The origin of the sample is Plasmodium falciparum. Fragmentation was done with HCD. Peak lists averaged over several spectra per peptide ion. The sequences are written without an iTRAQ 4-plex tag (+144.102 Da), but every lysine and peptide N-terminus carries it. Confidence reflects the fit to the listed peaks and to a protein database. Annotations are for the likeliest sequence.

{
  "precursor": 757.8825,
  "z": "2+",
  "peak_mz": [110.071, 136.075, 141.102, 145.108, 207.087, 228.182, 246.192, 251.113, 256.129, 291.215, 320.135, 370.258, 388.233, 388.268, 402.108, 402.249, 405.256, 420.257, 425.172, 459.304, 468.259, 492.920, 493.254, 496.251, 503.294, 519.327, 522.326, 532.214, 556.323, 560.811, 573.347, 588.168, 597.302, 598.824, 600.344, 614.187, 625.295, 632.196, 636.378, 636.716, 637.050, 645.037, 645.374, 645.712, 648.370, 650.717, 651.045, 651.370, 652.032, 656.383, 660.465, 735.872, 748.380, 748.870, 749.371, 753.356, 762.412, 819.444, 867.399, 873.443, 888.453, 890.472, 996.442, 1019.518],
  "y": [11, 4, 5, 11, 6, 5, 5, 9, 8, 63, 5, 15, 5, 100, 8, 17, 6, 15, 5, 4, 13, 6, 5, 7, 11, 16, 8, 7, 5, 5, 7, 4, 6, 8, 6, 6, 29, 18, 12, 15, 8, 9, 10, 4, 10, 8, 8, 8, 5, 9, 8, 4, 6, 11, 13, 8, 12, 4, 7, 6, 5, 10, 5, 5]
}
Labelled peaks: immonium Y at 136.08, intact tag at 145.11, y_1 at 291.22, y_2-H2O at 402.25, y_2 at 420.26, a_3 at 468.26, b_3 at 496.25, y_3 at 519.33, a_4 at 597.30, b_4 at 625.30, y_4 at 648.37, prec-NH3^2 at 749.37, b_5 at 753.36, y_5 at 762.41, b_6 at 867.40, y_6-NH3 at 873.44, y_6 at 890.47, b_7 at 996.44, y_7 at 1019.52
Top candidate: TSYEQNEVEK (confidence 99%)
Mods: only the fixed ones
Matched intensity: 38%
Cleavages seen: 7 of 9